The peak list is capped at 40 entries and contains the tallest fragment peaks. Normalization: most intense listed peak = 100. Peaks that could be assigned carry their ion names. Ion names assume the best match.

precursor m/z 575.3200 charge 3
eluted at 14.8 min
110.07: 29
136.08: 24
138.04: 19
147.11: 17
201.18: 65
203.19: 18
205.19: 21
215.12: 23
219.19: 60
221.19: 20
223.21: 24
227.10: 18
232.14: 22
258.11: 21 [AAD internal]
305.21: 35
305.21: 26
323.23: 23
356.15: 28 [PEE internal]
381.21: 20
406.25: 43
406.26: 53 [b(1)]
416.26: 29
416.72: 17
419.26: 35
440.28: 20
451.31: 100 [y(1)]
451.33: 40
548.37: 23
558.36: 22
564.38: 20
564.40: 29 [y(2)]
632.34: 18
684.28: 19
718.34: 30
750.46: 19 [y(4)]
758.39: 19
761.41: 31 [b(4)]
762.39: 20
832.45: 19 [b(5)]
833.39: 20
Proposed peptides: {"(itraq8)-TPEEAAADAIK(itraq8)": "very strong"}
Modifications: an iTRAQ 8-plex tag on the N-terminus and an iTRAQ 8-plex tag on K11
Elemental formula: C61[13C]14H126N18[15N]2O25
Theoretical neutral mass: 1722.9613 Da
Error: -13.4 ppm
Explained intensity: 26%
Bonds covered: 6 of 10
Measured neutral mass: 1722.938 Da

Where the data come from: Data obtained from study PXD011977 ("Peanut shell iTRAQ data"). The analysed material came from Arachis hypogaea. Recorded for this sample: run type: fraction series; material: shell; extract: high-pH reversed-phase peptide fraction; itraq channels: mixed treatment conditions. Protease for the digest: trypsin. The instrument was TripleTOF 5600.